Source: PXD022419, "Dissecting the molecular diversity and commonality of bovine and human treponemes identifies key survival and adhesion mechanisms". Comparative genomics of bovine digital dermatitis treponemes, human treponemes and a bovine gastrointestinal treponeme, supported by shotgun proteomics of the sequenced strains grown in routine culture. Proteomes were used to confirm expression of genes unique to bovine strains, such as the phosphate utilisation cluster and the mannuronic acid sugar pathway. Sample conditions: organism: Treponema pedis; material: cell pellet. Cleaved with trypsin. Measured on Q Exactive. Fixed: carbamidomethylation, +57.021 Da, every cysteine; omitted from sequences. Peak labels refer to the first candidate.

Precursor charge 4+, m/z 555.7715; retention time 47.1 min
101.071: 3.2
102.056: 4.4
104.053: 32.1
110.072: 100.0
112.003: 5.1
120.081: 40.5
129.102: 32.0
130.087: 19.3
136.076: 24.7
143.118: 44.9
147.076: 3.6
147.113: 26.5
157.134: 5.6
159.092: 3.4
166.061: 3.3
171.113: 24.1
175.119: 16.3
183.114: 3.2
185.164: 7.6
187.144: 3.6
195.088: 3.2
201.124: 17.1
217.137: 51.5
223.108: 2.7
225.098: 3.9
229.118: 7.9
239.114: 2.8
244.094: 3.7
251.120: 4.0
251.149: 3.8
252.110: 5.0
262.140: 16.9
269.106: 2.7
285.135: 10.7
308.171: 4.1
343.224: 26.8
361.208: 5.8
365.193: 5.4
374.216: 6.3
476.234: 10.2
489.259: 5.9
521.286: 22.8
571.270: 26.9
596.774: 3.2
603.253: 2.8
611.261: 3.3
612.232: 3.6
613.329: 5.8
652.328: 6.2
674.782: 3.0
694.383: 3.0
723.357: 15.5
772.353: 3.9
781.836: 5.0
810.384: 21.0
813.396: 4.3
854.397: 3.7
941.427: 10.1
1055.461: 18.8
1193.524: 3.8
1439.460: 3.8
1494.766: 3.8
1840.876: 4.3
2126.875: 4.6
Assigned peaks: 147.113 is y1+ +K; 262.140 is y2+ +D; 361.208 is y3+ +V; 476.234 is y4+ +D; 171.113 is b2+ +LG; 129.102 is y1-H2O+; 130.087 is y1-NH3+; 143.118 is a2+; 201.124 is internal LD-CO; 225.098 is internal HS; 229.118 is internal LD; 239.114 is internal HT; 251.149 is internal HI; 285.135 is internal FH; 102.056 is imm. E; 110.072 is imm. H; 120.081 is imm. F
First choice: LGLDIFHTDEEHSHIDVDK
Estimated probability: 90%
Alternatives: none found
Molecular formula: C97H146N26O34 | Calculated mass: 2219.0495 Da | Share of listed intensity explained: 47% | Backbone bonds with an ion: 5 of 18 | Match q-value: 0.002 | Residues the ladder does not order: L1-G2, L3-I15
Another precursor seems to contribute: MIINHNMSAMFAQR (3+), giving 175.119 is y1+; 374.216 is y3+; 521.286 is y4+; 652.328 is y5+; 723.357 is b6+; 854.397 is b7+